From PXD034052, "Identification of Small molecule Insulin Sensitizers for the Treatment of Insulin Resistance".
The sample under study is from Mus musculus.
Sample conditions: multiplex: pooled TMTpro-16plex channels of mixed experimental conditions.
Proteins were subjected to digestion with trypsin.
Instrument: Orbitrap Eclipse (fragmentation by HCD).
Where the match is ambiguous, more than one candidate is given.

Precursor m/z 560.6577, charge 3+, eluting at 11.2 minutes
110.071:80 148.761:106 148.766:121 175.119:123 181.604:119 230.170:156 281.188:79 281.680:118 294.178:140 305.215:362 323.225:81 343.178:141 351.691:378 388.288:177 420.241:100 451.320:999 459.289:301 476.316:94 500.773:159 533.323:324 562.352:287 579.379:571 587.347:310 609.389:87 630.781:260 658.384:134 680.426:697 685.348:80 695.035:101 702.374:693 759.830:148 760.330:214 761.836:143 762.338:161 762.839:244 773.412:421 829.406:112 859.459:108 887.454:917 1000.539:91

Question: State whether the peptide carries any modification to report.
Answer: Yes. On the peptide: a TMTpro tag on the N-terminus and a TMTpro tag on K10.

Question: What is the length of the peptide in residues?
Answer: It contains 10 residues.

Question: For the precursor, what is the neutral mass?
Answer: Multiplying (m/z − 1.00728) by 3 gives a neutral mass of 1678.951 Da.

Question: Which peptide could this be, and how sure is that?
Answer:
  [TMTpro]-PGQDANLTQK[TMTpro] [99%]

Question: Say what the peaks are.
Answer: 281.680 -> y2-17^2, 305.215 -> intact tag, 451.320 -> y1, 459.289 -> b2, 562.352 -> y2-17, 579.379 -> y2, 587.347 -> b3, 680.426 -> y3, 685.348 -> b4-17, 702.374 -> b4, 773.412 -> b5, 859.459 -> a6, 887.454 -> b6, 1000.539 -> b7